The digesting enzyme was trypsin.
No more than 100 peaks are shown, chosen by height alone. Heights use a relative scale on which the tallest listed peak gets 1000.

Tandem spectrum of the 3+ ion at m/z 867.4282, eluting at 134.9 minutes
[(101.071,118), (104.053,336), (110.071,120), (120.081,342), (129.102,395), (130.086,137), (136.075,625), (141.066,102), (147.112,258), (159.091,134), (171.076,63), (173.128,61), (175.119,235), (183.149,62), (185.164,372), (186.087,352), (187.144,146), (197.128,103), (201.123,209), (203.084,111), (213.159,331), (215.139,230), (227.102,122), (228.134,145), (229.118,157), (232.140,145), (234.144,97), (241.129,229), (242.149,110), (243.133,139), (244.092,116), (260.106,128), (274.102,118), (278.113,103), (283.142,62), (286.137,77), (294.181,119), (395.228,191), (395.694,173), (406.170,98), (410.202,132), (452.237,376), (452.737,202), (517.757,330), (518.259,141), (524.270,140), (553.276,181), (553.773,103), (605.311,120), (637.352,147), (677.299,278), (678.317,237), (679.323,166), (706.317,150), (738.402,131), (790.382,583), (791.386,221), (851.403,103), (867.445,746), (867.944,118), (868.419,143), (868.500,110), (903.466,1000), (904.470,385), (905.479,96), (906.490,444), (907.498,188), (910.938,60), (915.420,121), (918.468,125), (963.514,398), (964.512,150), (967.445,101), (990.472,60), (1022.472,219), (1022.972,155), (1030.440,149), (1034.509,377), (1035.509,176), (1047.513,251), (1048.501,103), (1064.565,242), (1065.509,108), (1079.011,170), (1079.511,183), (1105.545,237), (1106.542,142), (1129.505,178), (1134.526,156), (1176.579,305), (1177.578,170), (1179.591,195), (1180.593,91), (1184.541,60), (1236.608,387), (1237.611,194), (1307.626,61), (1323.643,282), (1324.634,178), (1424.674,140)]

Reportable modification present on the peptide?
No, none.

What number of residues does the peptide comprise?
Length: 24 residues.

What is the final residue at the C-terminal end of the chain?
Lysine, i.e. K.

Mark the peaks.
[(147.11, "y1"), (294.18, "y2"), (395.23, "y3"), (524.27, "y4"), (637.35, "y5"), (738.40, "y6"), (906.49, "y8"), (963.51, "y9"), (1064.57, "y10"), (1179.59, "y11"), (1236.61, "y12"), (1323.64, "y13"), (677.30, "b5"), (790.38, "b6"), (395.69, "b6²⁺"), (903.47, "b7"), (452.24, "b7²⁺"), (1034.51, "b8"), (517.76, "b8²⁺"), (1105.55, "b9"), (553.28, "b9²⁺"), (1176.58, "b10"), (129.10, "y1-H2O"), (130.09, "y1-NH3"), (187.14, "internal TL-CO"), (197.13, "internal TL-H2O"), (203.08, "internal MA"), (215.14, "internal TL"), (243.13, "internal LE"), (244.09, "internal NE"), (274.10, "internal GDT"), (278.11, "internal NY"), (104.05, "immonium M"), (120.08, "immonium F"), (136.08, "immonium Y"), (452.74, "b7²⁺ isotope"), (518.26, "b8²⁺ isotope"), (553.77, "b9²⁺ isotope"), (791.39, "b6 isotope"), (904.47, "b7 isotope"), (905.48, "b7 2nd isotope"), (907.50, "y8 isotope"), (964.51, "y9 isotope"), (1035.51, "b8 isotope"), (1106.54, "b9 isotope"), (1177.58, "b10 isotope"), (1180.59, "y11 isotope"), (1237.61, "y12 isotope")]

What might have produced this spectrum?
RNENYLIMAATSGDTGPATLETFK
P(correct): 99%

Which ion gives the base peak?
The identity of the m/z 903.466 peak is b7: the first 7 residues (RNENYLI), charge 1+.

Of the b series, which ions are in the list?
b5, b6, b7, b8, b9 and b10.

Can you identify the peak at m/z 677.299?
The ion at m/z 677.299 is b5, corresponding to the first 5 residues (RNENY), charge 1+.

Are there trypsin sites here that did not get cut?
The peptide has 1, after R1.